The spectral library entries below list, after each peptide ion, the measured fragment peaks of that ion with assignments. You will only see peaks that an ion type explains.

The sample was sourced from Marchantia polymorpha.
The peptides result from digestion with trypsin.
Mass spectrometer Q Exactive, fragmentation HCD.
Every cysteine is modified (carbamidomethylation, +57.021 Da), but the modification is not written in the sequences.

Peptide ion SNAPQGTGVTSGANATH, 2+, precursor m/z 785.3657
110.072 <1519> <immonium H>
156.077 <5581> <y1>
198.126 <895> <internal PQ-CO>
202.083 <5791> <b2>
226.119 <4026> <internal PQ>
257.126 <2120> <y2>
273.121 <2568> <b3>
283.143 <1190> <internal NAP>
328.164 <1042> <y3>
442.207 <1096> <y4>
540.277 <967> <internal PQGTGV>
570.270 <1135> <y6>
640.311 <2703> <y14-H2O 2+>
640.800 <1893> <y14-NH3 2+>
649.311 <10000> <y14 2+>
656.300 <869> <b7>
657.299 <1865> <y7>
684.822 <916> <y15 2+>
740.334 <865> <y8-H2O>
758.341 <3909> <y8>
914.432 <3276> <y10>
1015.471 <1550> <y11>
1072.494 <2776> <y12>
Confidence in the match: 99%

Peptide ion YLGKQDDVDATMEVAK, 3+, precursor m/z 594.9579
101.072 <638> <immonium Q>
102.056 <298> <immonium E>
104.053 <401> <immonium M>
129.103 <2849> <y1-H2O>
130.087 <438> <y1-NH3>
136.076 <10000> <immonium Y>
147.113 <1225> <y1>
200.141 <262> <y2-H2O>
201.124 <854> <y2-NH3>
218.151 <1326> <y2>
249.160 <6572> <a2>
277.156 <1581> <b2>
288.121 <436> <internal DAT>
317.220 <885> <y3>
362.138 <425> <internal TME>
366.188 <273> <y7-H2O 2+>
410.693 <809> <b7 2+>
433.177 <280> <internal ATME>
446.255 <547> <y4>
517.744 <464> <b9 2+>
577.303 <1390> <y5>
590.335 <270> <b5>
678.353 <1968> <y6>
725.347 <317> <y13 2+>
744.853 <395> <y14-H2O 2+>
749.388 <1864> <y7>
753.859 <1321> <y14 2+>
801.885 <277> <y15-NH3 2+>
810.397 <379> <y15 2+>
820.383 <1609> <b7>
846.400 <340> <y8-H2O>
864.415 <2795> <y8>
963.474 <308> <y9>
Confidence in the match: 99%